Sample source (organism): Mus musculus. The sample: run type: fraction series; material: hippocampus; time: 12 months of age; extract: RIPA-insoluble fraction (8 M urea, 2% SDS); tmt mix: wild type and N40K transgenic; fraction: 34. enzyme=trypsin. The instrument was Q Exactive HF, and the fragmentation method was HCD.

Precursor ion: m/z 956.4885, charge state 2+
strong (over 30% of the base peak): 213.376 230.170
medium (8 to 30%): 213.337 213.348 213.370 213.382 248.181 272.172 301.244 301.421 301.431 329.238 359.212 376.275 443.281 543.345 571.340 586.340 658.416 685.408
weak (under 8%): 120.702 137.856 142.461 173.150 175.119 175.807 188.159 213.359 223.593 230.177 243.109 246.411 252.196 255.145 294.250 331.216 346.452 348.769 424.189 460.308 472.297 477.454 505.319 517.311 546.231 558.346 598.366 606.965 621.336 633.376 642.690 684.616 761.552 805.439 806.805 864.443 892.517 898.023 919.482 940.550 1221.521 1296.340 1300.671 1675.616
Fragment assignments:
376.275 y1
505.319 y2
633.376 y3
864.443 y5
329.238 b1
443.281 b2
571.340 b3
805.439 b5
919.482 b6
301.244 a1
543.345 a3
230.170 cleaved tag
Peptide: [TMT6plex]-VNQYANEC[Carbamidomethyl]AQEK[TMT6plex], 99%
Modified residues: a TMT 6/10/11-plex tag on the N-terminus, carbamidomethylation on C8 and a TMT 6/10/11-plex tag on K12; Formula: C75[13C]8H132N20[15N]2O27S; Calculated monoisotopic mass: 1910.9562 Da; Bonds covered: 9 of 11; From protein: Spectrin alpha chain, erythrocytic 1 (Spta1, P08032); Residues: 215-226; Species: Mus musculus; Measured neutral mass: 1910.962 Da